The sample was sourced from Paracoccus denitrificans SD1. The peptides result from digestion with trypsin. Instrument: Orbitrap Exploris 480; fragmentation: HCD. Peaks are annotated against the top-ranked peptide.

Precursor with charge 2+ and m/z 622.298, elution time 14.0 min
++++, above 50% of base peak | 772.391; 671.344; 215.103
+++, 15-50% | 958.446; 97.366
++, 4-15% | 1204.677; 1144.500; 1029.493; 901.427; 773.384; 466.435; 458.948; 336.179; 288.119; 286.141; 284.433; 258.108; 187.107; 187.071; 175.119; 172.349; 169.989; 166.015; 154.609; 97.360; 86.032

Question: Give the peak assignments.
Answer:
  175.119 y1
  671.344 y6
  336.179 y6++
  772.391 y7
  901.427 y8
  958.446 y9
  1029.493 y10
  1144.500 y11
  215.103 b2
  286.141 b3
  187.107 a2
  187.071 int. DA
  258.108 int. EQ
  288.119 int. GET

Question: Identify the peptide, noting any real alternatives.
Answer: VDAGETPEQAAR
Reliability: near certain
Next best: -

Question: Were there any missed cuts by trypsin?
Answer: Missed sites: 0.